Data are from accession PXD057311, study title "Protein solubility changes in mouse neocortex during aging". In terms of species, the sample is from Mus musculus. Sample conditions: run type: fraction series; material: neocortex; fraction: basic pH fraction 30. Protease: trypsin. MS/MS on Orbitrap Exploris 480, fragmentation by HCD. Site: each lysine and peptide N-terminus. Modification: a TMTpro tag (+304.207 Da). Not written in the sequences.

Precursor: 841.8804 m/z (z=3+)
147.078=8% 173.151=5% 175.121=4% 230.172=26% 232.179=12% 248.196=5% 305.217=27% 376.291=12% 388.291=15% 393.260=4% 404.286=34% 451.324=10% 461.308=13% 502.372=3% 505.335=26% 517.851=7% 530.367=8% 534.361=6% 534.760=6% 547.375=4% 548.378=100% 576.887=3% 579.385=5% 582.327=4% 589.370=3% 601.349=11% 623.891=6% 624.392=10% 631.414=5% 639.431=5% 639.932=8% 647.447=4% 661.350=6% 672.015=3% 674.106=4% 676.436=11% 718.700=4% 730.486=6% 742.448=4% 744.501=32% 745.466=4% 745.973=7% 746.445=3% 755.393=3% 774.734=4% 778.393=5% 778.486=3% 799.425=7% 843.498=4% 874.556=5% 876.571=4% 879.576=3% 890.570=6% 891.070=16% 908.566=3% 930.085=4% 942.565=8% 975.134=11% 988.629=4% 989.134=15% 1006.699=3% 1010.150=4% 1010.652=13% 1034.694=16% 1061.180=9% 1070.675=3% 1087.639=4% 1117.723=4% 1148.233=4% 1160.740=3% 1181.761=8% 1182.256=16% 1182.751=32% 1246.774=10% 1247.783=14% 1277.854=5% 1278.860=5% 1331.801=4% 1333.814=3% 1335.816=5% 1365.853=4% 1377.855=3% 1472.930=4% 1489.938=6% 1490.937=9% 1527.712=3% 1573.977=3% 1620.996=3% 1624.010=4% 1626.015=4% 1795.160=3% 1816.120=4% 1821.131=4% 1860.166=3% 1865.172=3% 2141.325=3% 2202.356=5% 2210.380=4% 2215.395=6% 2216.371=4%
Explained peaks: 451.324 = y1 +K; 548.378 = y2 +P; 647.447 = y3 +V; 744.501 = y4 +P; 1277.854 = y6 +TK; 639.431 = y6²⁺; 1489.938 = y8 +PD; 745.466 = y8²⁺; 1010.150 = y10²⁺ +PK; 404.286 = b1 +V; 505.335 = b2 +T; 1034.694 = b4 +PK; 517.851 = b4²⁺; 1246.774 = b6 +PD; 623.891 = b6²⁺; 890.570 = b8²⁺ +TK; 988.629 = b10²⁺ +PV; 530.367 = y2-H2O; 1860.166 = b9-NH3; 930.085 = b9-H2O²⁺; 376.291 = a1; 1006.699 = a4; 631.414 = internal TPK; 730.486 = internal TKPV; 742.448 = internal PKPD; 746.445 = internal KPDT; 843.498 = internal PKPDT; 942.565 = internal PDTKPV; 305.217 = cleaved tag; 745.973 = y8²⁺ isotope; 1247.783 = b6 isotope; 1278.860 = y6 isotope; 1490.937 = y8 isotope
Match: VTPKPDTKPVPK
Confidence: 99%
Other contenders: none
Chemical formula: C92[13C]28H203N19[15N]8O29; Calculated monoisotopic mass: 2522.5942 Da; Backbone bonds with an ion: 8 of 11; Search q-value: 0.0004; Protein: Protein piccolo (Pclo, Q9QYX7); Location: 800-811; Species: Mus musculus